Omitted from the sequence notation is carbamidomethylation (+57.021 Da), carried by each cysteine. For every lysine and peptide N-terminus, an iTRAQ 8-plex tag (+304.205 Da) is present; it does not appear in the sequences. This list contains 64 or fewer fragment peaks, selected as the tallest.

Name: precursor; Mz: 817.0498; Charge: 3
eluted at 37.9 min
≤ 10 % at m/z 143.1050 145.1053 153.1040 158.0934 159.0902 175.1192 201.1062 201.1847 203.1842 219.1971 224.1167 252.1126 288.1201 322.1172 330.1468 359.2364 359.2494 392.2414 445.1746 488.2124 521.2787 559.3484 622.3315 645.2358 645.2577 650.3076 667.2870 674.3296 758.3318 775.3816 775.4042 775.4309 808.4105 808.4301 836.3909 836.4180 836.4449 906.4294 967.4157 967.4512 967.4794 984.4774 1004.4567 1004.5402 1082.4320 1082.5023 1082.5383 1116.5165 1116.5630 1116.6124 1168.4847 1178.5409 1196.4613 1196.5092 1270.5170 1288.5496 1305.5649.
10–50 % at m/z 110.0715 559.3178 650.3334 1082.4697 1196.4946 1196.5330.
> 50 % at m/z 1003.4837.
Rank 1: SEEWMDNHLPMTDAELAR [99%]
Modifications: only the fixed ones; Formula: C97[13C]7H161N28[15N]O35S2; Mass error: -3.3 ppm; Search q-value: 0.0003; Source protein: Perilipin (PLIN3, A0ABI8AS21); Position in protein: 206-223; Taxon: Felis catus; Precursor neutral mass: 2448.128 Da
Marked peaks:
1003.4837 y9
559.3178 y5
110.0715 imm. H
650.3334 b3
1082.4697 b6
1196.5092 b7
836.4180 b4
175.1192 y1
1116.5630 y10
359.2364 y3
521.2787 b2
906.4294 y8
967.4512 b5
159.0902 imm. W
330.1468 int PMT
775.3816 y7
445.1746 int PMTD
392.2414 b1
622.3315 a3
667.2870 b8++
808.4105 a4
158.0934 y1-NH3

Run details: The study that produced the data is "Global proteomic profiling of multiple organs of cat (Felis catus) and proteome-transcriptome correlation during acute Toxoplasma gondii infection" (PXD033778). Sample species: Felis catus. Recorded for this sample: time: 7 days post-infection. Protease: trypsin. Run on TripleTOF 5600.